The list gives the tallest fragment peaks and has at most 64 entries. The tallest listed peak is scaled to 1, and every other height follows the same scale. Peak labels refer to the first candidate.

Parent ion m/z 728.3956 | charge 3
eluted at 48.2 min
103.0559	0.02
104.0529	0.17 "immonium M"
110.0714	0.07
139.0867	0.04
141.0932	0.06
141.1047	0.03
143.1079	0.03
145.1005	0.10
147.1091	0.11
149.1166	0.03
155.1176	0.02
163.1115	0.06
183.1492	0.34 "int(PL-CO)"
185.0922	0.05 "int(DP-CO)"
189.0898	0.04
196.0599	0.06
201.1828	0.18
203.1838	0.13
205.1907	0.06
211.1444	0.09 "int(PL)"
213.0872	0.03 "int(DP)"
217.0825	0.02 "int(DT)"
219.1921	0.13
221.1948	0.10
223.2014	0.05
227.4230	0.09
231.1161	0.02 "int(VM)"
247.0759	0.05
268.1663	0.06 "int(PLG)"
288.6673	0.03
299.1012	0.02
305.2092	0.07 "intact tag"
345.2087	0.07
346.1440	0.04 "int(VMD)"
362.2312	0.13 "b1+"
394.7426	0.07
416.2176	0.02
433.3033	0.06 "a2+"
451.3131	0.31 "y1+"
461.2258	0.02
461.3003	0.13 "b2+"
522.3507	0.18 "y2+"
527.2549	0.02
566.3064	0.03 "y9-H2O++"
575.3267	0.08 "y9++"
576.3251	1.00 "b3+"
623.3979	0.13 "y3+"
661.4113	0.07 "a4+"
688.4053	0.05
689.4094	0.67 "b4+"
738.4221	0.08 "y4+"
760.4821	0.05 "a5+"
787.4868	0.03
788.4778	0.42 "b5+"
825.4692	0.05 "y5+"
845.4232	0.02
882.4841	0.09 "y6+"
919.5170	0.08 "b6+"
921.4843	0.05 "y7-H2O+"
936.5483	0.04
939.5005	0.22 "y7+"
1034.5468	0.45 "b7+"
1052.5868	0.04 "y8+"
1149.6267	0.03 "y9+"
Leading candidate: (itraq8)-GVDIVMDPLGGSDTAK(itraq8)
Probability correct: 99%
Elemental formula: C80[13C]14H159N23[15N]2O31S
Matched intensity: 74%
Protein: Synaptic vesicle membrane protein VAT-1 homolog (VAT1, A0A452EGM8)
Protein positions: 265-280
Taxon: Capra hircus

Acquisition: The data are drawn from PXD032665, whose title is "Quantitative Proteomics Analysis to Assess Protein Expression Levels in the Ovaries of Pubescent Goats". Source organism: Capra hircus. Sample conditions: strain: Anhui white goat; material: ovary; itraq mix: prepubertal and pubertal ovaries. For digestion, trypsin was used. Note that the instrument was Q Exactive HF.